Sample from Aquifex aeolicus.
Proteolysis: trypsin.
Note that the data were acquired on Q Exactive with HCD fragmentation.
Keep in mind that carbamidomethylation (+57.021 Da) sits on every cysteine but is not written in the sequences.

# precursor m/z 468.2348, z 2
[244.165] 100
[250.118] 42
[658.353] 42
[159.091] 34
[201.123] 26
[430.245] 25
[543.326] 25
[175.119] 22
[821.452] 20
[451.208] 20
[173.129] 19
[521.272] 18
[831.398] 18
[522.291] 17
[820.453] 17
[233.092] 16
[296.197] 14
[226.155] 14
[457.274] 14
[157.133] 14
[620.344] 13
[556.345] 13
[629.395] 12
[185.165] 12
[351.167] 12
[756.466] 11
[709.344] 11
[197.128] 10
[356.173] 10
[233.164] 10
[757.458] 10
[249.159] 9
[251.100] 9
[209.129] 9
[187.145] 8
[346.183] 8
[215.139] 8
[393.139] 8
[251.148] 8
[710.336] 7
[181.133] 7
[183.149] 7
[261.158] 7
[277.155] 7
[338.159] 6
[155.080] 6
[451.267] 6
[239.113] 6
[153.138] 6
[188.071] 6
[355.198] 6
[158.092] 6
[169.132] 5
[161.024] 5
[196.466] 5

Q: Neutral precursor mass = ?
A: 934.455 Da; that is (m/z − 1.00728) times 2.

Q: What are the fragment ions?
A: [(244.17, "y2"), (430.25, "y3"), (543.33, "y4"), (658.35, "y5"), (393.14, "b3"), (226.16, "y2-H2O"), (250.12, "a2"), (159.09, "imm W")]

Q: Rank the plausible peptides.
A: NYDLWPK, secure
Probable second peptide in the scan: ISIVGIGM[Oxidation]K (2+, m/z 467.28): b2 201.12, y3 351.17, y5 521.27, y6 620.34, y8 820.45